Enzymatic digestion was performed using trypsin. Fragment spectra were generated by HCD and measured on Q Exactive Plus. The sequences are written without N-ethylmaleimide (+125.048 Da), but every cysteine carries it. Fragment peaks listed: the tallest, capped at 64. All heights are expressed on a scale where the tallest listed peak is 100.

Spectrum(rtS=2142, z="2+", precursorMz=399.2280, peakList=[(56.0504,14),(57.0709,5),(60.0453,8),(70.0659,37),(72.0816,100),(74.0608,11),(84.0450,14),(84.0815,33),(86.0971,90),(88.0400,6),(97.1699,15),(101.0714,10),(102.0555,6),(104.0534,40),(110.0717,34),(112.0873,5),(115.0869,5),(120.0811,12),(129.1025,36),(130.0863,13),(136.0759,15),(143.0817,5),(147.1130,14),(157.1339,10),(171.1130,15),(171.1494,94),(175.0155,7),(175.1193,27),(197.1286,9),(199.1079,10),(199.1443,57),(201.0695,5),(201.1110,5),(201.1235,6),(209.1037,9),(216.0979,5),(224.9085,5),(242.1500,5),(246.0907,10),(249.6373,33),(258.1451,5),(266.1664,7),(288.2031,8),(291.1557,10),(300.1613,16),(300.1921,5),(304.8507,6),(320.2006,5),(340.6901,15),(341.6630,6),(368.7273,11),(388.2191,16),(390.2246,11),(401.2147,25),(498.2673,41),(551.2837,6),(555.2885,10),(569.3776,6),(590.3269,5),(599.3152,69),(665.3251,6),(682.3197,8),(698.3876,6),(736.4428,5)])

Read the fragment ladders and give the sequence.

The precursor appears at m/z 399.2280 with charge 2+; its neutral mass is 796.441 Da.

Here is the y series, read from the C-terminus and starting from water plus a proton (19.018):
y1 175.1193: +156.1015 = R
y3 401.2147: +226.0954 = perhaps E + P (order unknown)
y4 498.2673: +97.0526 = P
y5 599.3152: +101.0479 = T
y6 698.3876: +99.0724 = V
From the final y ion to the full peptide (MH+): 99.06 = V

From a start of one proton (1.007), the b ions read from the N-terminal end:
b2 199.1443: +198.1370 = a mass that would fit V + V
b3 300.1921: +101.0478 = T

Together the steps give VVTP(226.0954 Da)R, with each open stretch written as its mass.

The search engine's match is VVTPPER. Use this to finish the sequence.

- PE: calculated 226.095, observed 226.0954
The whole peptide comes to 796.444 Da, against 796.441 measured.

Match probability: 95%
What each peak is: {"72.0816": "imm(V)", "171.1494": "a2", "599.3152": "y5", "199.1443": "b2", "498.2673": "y4", "70.0659": "imm(P)", "249.6373": "y4^2", "175.1193": "y1", "401.2147": "y3", "300.1613": "y5^2", "340.6901": "y6-18^2", "171.1130": "int TP-28", "84.0450": "imm(E-18)", "74.0608": "imm(T)", "390.2246": "precursor-18^2", "291.1557": "y5-18^2", "199.1079": "int TP", "102.0555": "imm(E)", "201.1235": "int VT", "698.3876": "y6", "300.1921": "b3", "112.0873": "imm(R-17)"}